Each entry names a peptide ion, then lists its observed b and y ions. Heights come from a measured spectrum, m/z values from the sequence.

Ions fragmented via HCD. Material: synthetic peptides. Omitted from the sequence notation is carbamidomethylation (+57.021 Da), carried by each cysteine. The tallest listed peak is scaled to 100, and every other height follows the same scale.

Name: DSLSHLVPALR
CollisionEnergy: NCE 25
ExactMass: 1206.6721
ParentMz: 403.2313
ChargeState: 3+
Mz: [175.119, 203.066, 228.650, 288.203, 327.166, 359.240, 403.256, 446.772, 456.293, 503.314, 540.241, 546.830, 555.361, 653.325, 668.445, 752.394, 805.504]
intensity: [6, 11, 31, 4, 1, 11, 24, 20, 100, 19, 11, 8, 19, 22, 20, 4, 1]
annotation: ["y1", "b2", "y4++", "y2", "b6++", "y3", "y7++", "y8++", "y4", "y9++", "b5", "y10++", "y5", "b6", "y6", "b7", "y7"]

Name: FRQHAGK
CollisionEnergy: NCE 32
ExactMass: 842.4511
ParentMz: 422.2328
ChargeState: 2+
Mz: [147.113, 204.134, 275.171, 285.151, 304.177, 320.669, 349.180, 412.230, 432.235, 540.289, 569.294, 640.331, 696.390, 697.353]
intensity: [100, 70, 42, 57, 17, 26, 22, 5, 11, 2, 74, 46, 2, 29]
annotation: ["y1", "y2", "y3", "b4++", "b2", "b5++", "b6++", "y4", "b3", "y5", "b4", "b5", "y6", "b6"]

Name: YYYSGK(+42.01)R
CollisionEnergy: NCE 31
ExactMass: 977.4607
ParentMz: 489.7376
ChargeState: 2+
Mz: [175.119, 327.134, 402.246, 489.278, 652.341, 815.405]
intensity: [7, 12, 11, 49, 100, 19]
annotation: ["y1", "b2", "y3", "y4", "y5", "y6"]

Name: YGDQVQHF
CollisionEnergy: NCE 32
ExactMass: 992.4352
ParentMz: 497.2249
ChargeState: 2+
Mz: [166.086, 221.092, 303.145, 336.119, 431.204, 464.178, 530.272, 658.331, 773.358, 830.379]
intensity: [85, 32, 100, 20, 28, 11, 20, 13, 39, 96]
annotation: ["y1", "b2", "y2", "b3", "y3", "b4", "y4", "y5", "y6", "y7"]

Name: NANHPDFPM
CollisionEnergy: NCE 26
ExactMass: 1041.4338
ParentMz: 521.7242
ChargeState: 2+
Mz: [150.058, 186.087, 247.111, 394.180, 398.672, 437.189, 447.199, 606.259, 649.269, 796.337, 857.361, 928.398]
intensity: [2, 3, 90, 4, 5, 9, 10, 2, 9, 100, 5, 1]
annotation: ["y1", "b2", "y2", "y3", "b7++", "b4", "b8++", "y5", "b6", "b7", "y7", "y8"]

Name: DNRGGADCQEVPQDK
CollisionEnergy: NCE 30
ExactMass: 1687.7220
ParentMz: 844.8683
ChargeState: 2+
Mz: [147.113, 262.140, 386.178, 487.251, 500.221, 552.212, 586.320, 686.285, 787.355, 846.316, 1003.451, 1103.417, 1202.485, 1427.597, 1542.624]
intensity: [8, 10, 2, 100, 2, 4, 10, 14, 48, 3, 8, 31, 79, 3, 4]
annotation: ["y1", "y2", "b3", "y4", "b5", "b10++", "y5", "b7", "y14++", "b8", "y8", "b10", "b11", "b13", "b14"]

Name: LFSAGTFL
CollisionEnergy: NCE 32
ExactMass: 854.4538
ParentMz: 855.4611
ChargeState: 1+
Mz: [261.160, 279.170, 348.192, 419.229, 577.298, 595.309, 724.366]
intensity: [100, 93, 68, 55, 70, 14, 15]
annotation: ["b2", "y2", "b3", "b4", "b6", "y6", "b7"]

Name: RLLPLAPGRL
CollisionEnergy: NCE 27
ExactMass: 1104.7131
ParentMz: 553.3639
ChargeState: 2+
Mz: [132.102, 270.192, 362.229, 383.277, 418.771, 442.277, 487.817, 513.314, 593.413, 664.450, 723.451, 949.619]
intensity: [6, 10, 10, 23, 6, 10, 100, 8, 12, 100, 46, 38]
annotation: ["y1", "b2", "y7++", "b3", "y8++", "y4", "b9++", "y5", "b5", "b6", "y7", "y9"]